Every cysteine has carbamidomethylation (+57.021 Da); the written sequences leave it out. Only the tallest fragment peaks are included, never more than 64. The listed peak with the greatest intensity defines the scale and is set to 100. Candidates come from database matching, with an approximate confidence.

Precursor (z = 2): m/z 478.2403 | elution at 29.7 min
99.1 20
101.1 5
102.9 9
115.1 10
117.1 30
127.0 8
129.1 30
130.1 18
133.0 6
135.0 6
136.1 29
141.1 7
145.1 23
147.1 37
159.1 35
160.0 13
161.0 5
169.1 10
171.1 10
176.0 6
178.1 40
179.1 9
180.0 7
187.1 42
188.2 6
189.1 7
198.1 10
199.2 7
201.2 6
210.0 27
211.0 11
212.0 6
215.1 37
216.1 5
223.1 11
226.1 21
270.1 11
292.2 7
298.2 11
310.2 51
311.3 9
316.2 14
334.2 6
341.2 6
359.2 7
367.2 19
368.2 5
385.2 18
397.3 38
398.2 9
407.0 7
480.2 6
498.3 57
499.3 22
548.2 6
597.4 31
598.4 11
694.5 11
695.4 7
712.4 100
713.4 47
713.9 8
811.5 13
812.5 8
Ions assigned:
117.1 a2
127.0 b2-H2O
129.1 y1-H2O
136.1 imm. Y
145.1 b2
147.1 y1
226.1 b3-H2O
292.2 y2-H2O
310.2 y2
341.2 b4-H2O
359.2 b4
397.3 y3
398.2 y3+i
480.2 y4-H2O
498.3 y4
499.3 y4+i
597.4 y5
598.4 y5+i
712.4 y6
713.4 y6+i
811.5 y7
812.5 y7+i
Possible peptides:
  GSVDVTSYK, 99%
Modifications: none; Calculated monoisotopic mass: 954.4658 Da; Precursor error: +0.2 ppm; Backbone bonds with an ion: 7 of 8; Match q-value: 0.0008; Order taken from the database: G1-S2

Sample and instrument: Enzyme used for proteolysis: trypsin. Ions fragmented via HCD. Fragments were measured at unit resolution, so match them within 0.5 m/z.